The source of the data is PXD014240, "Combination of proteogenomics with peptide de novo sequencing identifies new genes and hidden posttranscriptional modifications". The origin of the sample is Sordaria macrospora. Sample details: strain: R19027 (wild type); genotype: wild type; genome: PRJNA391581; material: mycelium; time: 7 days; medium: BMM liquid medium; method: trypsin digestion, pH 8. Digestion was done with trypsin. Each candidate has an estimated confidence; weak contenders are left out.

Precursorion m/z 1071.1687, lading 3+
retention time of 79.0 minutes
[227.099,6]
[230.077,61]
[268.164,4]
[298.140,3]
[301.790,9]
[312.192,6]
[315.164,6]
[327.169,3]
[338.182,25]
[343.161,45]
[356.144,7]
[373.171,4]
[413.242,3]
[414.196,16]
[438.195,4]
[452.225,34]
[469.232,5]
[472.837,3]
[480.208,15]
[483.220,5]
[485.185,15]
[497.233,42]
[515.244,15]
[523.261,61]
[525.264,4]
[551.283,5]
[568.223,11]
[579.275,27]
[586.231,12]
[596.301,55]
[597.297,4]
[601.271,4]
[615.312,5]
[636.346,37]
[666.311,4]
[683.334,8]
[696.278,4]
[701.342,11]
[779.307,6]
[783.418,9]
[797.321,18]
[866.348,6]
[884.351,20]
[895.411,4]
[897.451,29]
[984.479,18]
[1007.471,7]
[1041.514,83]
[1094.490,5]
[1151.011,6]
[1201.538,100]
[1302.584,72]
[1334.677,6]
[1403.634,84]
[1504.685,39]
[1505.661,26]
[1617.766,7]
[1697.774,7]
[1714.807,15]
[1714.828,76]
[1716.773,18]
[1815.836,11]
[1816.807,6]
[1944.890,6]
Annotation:
- 338.182: y2 +YR
- 452.225: y3 +N
- 523.261: y4 +A
- 636.346: y5 +L
- 783.418: y6 +F
- 897.451: y7 +N
- 984.479: y8 +S
- 1041.514: y9 +G
- 1201.538: y10 +C(+57.02)
- 601.271: y10 2+
- 1302.584: y11 +T
- 1403.634: y12 +T
- 1504.685: y13 +T
- 1617.766: y14 +L
- 1714.828: y15 +P
- 1944.890: y17 +ET
- 230.077: b2 +DN
- 343.161: b3 +I
- 414.196: b4 +A
- 515.244: b5 +T
- 701.342: b7 +VS
- 1697.774: y15-NH3
- 497.233: b5-H2O
- 596.301: b6-H2O
- 683.334: b7-H2O
- 895.411: b9-NH3
- 315.164: a3
- 312.192: internal-TPL
- 356.144: internal-PEE
- 438.195: internal-PNPE
- 485.185: internal-PEEE
- 586.231: internal-PEEET
- 696.278: internal-PNPEEE
Putative peptide: DNIATVSPNPEEETPLTTTC(+57.02)GSNFLANYR
Reliability: very high
Not ruled out: none in contention
Chemical formula: C136H211N37O51S
Monoisotopic mass: 3210.4775 Da
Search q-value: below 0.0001
Source protein: Glutamyl-tRNA(Gln) amidotransferase subunit A, mitochondrial (SMACR_01341, A0A8S8ZYB4)
Organism: Sordaria macrospora
Residues the ladder does not order: D1-N2, V6-S7, P8-E12, E13-T14, Y28-R29